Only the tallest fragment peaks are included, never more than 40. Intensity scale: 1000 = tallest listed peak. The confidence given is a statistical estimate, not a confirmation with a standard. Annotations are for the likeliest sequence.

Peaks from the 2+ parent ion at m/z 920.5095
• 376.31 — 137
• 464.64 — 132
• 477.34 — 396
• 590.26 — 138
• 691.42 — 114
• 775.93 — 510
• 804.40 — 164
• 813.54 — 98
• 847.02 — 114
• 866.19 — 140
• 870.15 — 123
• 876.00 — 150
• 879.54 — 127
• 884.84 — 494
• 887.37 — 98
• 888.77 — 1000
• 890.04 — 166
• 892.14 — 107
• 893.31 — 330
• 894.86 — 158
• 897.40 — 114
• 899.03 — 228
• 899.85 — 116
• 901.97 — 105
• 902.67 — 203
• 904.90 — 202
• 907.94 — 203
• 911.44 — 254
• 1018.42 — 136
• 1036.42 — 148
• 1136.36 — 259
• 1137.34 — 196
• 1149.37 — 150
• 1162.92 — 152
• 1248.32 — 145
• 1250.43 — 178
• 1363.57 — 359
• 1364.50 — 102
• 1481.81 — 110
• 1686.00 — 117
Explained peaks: 376.31 = y1+, 477.34 = y2+, 691.42 = y4+, 804.40 = y5+, 1250.43 = y9+, 1481.81 = y12+, 590.26 = b4+, 1036.42 = b8+, 1149.37 = b9+, 1363.57 = b11+, 1018.42 = b8-H2O+, 911.44 = precursor-H2O++, 1364.50 = b11+ iso1
Best match: (+229.16)-ESGSPYSVLVDTK(+229.16)
Reliability: 99%
Formula: C76[13C]8H136N16[15N]2O27 | Precursor mass error: +0.7 ppm | Explained intensity: 29% | Bonds covered: 6 of 12 | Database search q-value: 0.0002 | Measured neutral mass: 1839.004 Da

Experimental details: This one is from Homo sapiens. Experimental condition: run type: fraction series; material: hiPSC-derived pancreatic endocrine cells and adult pancreatic islets (mixed in TMT pool); extract: basic pH reversed-phase peptide fraction. Cleaved with trypsin. How were the spectra acquired? On Orbitrap Fusion, using CID. Fragment tolerance: 0.5 m/z.